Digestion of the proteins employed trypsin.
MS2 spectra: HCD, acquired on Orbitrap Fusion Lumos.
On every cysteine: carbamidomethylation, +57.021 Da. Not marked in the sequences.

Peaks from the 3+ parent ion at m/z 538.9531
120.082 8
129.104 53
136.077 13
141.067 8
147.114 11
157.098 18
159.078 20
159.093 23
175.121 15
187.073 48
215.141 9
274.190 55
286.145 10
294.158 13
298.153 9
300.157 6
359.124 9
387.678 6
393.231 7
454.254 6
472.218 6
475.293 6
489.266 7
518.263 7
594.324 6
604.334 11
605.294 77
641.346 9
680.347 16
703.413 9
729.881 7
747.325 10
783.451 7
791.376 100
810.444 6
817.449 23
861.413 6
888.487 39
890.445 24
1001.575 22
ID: GVVGDGELANVEEAKK [very high]
PTMs: none
Calculated monoisotopic mass: 1613.8261 Da
Precursor mass error: +7.1 ppm
Explained intensity: 32%
Backbone bonds with an ion: 9 of 15
Measured neutral mass: 1613.837 Da
Cleavage: one end was not made by the enzyme
What each peak is:
a_2 129.104
y_1 147.114
b_2 157.098
y_5-NH3++ 294.158
internal-GEL 300.157
internal-GDGE 359.124
y_4 475.293
y_11++ 594.324
y_5 604.334
y_13++ 680.347
y_14++ 729.881
y_7 817.449
y_8 888.487
y_9 1001.575